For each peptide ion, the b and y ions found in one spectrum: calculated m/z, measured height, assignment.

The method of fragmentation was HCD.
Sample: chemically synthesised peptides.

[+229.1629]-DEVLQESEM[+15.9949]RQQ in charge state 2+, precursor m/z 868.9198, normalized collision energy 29
147.076 7 y1+
275.135 14 y2+
345.197 79 b1+
431.236 14 y3+
474.240 100 b2+
573.308 93 b3+
578.271 21 y4+
686.392 71 b4+
731.856 21 b10++
795.885 29 b11++
814.451 71 b5+
923.389 7 y7+
943.493 57 b6+
1030.525 21 b7+
1051.447 14 y8+
1159.568 43 b8+
1164.531 14 y9+
1263.600 7 y10+
1392.642 7 y11+

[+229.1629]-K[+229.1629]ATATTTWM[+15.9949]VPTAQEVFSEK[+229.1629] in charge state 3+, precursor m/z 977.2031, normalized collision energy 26
376.276 9 y1+
505.318 4 y2+
567.350 11 b7++
592.350 11 y3+
660.390 16 b8++
682.867 33 y10++
732.401 9 y11++
733.908 65 b9++
739.419 20 y4+
783.442 100 b10++
830.550 3 b4+
838.487 12 y5+
882.492 5 b12++
918.010 6 b13++
949.482 3 y14++
967.530 9 y6+
982.040 7 b14++
1046.561 4 b15++
1095.588 9 y7+
1096.095 3 b16++
1133.693 2 b7+
1364.726 33 y10+
1565.876 7 b10+

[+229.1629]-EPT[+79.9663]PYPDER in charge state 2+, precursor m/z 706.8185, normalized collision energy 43
175.119 35 y1+
304.162 100 y2+
359.213 58 b1+
419.188 1 y3+
456.266 4 b2+
516.241 10 y4+
679.305 3 y5+
776.357 16 y6+

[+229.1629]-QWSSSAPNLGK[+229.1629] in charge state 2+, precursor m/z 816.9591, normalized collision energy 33
358.229 95 b1+
376.276 29 y1+
379.242 3 y5++
433.297 46 y2+
544.308 32 b2+
545.309 10 y9++
546.381 23 y3+
631.340 23 b3+
660.424 6 y4+
718.372 17 b4+
757.477 100 y5+
805.404 33 b5+
828.514 20 y6+
876.441 44 b6+
915.546 13 y7+
1002.578 17 y8+
1087.537 9 b8+
1089.610 19 y9+
1200.621 6 b9+
1257.642 3 b10+
1275.689 17 y10+

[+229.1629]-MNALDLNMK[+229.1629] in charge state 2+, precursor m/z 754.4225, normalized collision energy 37
361.211 31 b1+
376.276 46 y1+
475.254 38 b2+
507.316 26 y2+
517.299 3 y7++
546.291 44 b3+
621.359 29 y3+
659.375 24 b4+
734.443 51 y4+
774.402 100 b5+
849.470 27 y5+
887.486 19 b6+
962.554 14 y6+
1001.529 31 b7+
1033.591 12 y7+
1132.569 10 b8+
1147.634 16 y8+

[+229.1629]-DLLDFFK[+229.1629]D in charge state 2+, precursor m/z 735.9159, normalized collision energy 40
345.197 90 b1+
458.281 51 b2+
491.303 27 y2+
571.365 29 b3+
638.371 28 y3+
686.392 100 b4+
785.440 50 y4+
833.461 27 b5+
900.466 23 y5+
980.529 13 b6+
1013.551 12 y6+

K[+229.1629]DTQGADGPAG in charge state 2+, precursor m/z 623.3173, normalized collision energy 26
244.129 54 y3+
301.151 35 y4+
380.214 3 b5++
415.732 6 b6++
416.178 15 y5+
473.292 8 b2+
501.756 19 b8++
544.236 6 y7+
550.283 16 b9++
574.340 7 b3+
585.801 18 b10++
702.398 34 b4+
759.420 14 b5+
830.457 47 b6+
945.484 67 b7+
1002.505 100 b8+

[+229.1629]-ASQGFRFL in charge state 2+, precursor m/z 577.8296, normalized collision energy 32
132.102 8 y1+
279.170 23 y2+
301.207 27 b1+
388.239 16 b2+
435.271 4 y3+
438.748 100 b6++
512.282 15 b7++
516.298 30 b3+
573.319 64 b4+
639.361 12 y5+
720.388 37 b5+
767.420 8 y6+
854.452 44 y7+

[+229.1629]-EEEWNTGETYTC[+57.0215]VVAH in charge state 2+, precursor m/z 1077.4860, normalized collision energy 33
156.077 100 y1+
227.114 52 y2+
326.182 21 y3+
359.213 10 b1+
425.251 7 y4+
488.255 10 b2+
585.281 5 y5+
617.298 22 b3+
686.329 7 y6+
803.377 17 b4+
917.420 26 b5+
1018.468 23 b6+
1075.489 9 b7+
1204.532 27 b8+
1305.580 25 b9+
1468.643 9 b10+